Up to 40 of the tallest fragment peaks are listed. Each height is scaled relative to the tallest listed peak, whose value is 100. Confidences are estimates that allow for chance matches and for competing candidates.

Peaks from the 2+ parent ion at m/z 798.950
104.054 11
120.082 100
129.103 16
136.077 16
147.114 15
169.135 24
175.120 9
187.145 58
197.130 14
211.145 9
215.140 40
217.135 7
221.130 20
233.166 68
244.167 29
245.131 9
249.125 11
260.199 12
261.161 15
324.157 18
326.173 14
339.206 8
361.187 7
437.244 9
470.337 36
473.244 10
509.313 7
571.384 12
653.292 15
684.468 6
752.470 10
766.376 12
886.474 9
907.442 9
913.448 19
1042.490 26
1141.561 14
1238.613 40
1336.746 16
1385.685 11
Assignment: FISDSSYLLTPLLK (confidence 0.90)
Modifications: none | Formula: C76H121N15O22 | Calculated monoisotopic mass: 1595.8811 Da | Backbone bonds with an ion: 6 of 13 | Protein match: CDP-diacylglycerol--glycerol-3-phosphate 3-phosphatidyltransferase (PEL1, A0A1D8PQL5) | Location: 228-241 | Organism: Candida albicans
Peak identities: 147.114 -> y1, 260.199 -> y2, 470.337 -> y4, 571.384 -> y5, 684.468 -> y6, 1336.746 -> y12, 261.161 -> b2, 129.103 -> y1-H2O, 233.166 -> a2, 120.082 -> Imm-F, 136.077 -> Imm-Y

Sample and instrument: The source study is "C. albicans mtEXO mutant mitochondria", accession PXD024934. The biological source of the sample is Candida albicans. Experimental condition: material: isolated mitochondria; extract: FASP trypsin digest. Protease used: trypsin. The spectra come from LTQ Orbitrap Elite, and fragmentation was by HCD.